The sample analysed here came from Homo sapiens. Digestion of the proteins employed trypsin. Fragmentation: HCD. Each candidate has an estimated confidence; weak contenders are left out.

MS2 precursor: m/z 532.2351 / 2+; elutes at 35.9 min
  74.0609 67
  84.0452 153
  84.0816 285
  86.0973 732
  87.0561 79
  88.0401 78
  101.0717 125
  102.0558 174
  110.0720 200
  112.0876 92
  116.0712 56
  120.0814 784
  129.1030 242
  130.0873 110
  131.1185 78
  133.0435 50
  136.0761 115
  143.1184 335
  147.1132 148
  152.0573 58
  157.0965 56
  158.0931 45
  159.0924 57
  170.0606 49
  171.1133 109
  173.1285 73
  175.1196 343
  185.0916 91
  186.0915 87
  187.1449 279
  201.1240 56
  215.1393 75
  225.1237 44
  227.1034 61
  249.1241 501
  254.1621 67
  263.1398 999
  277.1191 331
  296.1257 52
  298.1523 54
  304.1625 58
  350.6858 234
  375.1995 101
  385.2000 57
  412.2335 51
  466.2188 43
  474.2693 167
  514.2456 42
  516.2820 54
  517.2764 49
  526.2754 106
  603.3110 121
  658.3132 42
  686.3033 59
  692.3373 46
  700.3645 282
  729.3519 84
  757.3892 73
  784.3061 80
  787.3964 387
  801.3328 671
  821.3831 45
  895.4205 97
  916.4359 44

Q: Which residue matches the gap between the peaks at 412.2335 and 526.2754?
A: Gap 114.0419: asparagine (N), residue mass 114.0429.

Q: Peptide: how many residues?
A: 9 residues.

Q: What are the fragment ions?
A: 87.0561 imm. N, 88.0401 imm. D, 112.0876 imm. R-NH3, 120.0814 imm. F, 133.0435 imm. C(cam), 254.1621 b2+, 263.1398 y2+, 412.2335 b4+, 526.2754 b5+, 658.3132 a6+, 686.3033 b6+, 784.3061 b7-NH3+, 801.3328 b7+

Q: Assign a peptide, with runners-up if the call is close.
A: RPSANC[+57.0215]DPF
ID confidence: almost certain
Competing matches: none

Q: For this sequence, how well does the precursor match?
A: The calculated value is m/z 532.2349, and the resulting error is +0.3 ppm.

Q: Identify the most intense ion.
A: m/z 263.1398 is assigned as y2+, that is, the last 2 residues (PF), charge 1+.